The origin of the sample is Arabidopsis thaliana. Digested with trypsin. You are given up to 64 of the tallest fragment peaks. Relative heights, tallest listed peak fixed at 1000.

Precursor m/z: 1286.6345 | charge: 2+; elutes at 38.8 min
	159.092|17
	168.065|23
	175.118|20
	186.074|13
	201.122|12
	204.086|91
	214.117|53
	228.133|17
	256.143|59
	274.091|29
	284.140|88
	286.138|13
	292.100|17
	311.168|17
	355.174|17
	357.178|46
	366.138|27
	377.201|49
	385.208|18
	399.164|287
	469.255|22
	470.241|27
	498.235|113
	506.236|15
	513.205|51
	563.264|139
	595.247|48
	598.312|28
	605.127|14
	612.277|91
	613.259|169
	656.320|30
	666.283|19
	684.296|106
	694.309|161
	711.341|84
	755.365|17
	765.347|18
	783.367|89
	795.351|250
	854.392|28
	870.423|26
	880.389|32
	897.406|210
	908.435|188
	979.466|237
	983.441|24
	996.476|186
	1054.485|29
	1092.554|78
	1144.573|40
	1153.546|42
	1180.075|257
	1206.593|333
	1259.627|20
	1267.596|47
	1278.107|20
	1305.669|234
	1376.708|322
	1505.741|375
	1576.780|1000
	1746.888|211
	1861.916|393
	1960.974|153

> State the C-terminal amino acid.
K (lysine).

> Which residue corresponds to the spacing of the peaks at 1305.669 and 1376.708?
Here the gap is 71.039, a match for alanine (A) with its residue mass of 71.037.

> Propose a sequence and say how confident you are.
{"VNPWDVDAVAEAVNLALTMGETEK": 0.99}

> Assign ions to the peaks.
159.09: Imm-W, 214.12: b2, 228.13: int. NL, 256.14: int. PW-CO, 284.14: int. PW, 286.14: int. VDA, 311.17: b3, 357.18: int. DAVA, 377.20: y3, 385.21: int. VDAV, 399.16: int. PWD, 498.24: int. PWDV, 506.24: y4, 513.21: int. NPWD, 563.26: y5, 595.25: b5-NH3, 612.28: b5, 613.26: int. PWDVD, 684.30: int. PWDVDA, 694.31: y6, 711.34: b6, 795.35: y7, 880.39: b8-NH3, 897.41: b8, 908.44: y8, 979.47: y9, 996.48: b9, 1092.55: y10, 1180.08: y22++, 1206.59: y11, 1267.60: b12, 1278.11: precursor-NH3++, 1305.67: y12, 1376.71: y13, 1505.74: y14, 1576.78: y15, 1746.89: y17, 1861.92: y18, 1960.97: y19